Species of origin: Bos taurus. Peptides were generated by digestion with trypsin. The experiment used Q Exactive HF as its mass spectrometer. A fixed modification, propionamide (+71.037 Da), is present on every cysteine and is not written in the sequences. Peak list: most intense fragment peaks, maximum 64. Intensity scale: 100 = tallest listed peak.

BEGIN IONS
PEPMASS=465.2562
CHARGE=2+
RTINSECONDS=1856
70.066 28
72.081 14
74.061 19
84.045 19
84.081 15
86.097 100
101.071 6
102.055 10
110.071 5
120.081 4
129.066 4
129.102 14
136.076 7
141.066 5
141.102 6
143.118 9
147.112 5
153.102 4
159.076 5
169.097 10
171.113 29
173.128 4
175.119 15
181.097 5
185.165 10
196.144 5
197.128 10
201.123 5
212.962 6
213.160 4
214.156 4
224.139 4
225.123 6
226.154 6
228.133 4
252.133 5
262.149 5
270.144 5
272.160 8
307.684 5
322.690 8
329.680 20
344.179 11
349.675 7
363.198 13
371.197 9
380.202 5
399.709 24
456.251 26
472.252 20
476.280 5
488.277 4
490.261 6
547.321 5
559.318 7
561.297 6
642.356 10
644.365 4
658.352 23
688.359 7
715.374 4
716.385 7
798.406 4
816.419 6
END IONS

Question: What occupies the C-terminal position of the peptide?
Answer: Arginine, i.e. R.

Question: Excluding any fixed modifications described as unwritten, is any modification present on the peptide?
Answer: No modifications to list.

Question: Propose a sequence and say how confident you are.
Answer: QLEAELAR
Match probability: 90%
Runners-up: QLESPSLR (prob. 5%)

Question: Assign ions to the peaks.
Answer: 175.12 is y1, 488.28 is y4, 559.32 is y5, 688.36 is y6, 371.20 is b3, 224.14 is b2-18, 225.12 is b2-17, 101.07 is a1, 214.16 is a2, 456.25 is precursor-18^2, 84.05 is immonium E-18, 86.10 is immonium L/I, 102.06 is immonium E

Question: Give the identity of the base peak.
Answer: mz=86.097; ion=immonium L/I; description=the immonium ion of leucine or isoleucine

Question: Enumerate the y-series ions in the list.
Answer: y1, y4, y5 and y6.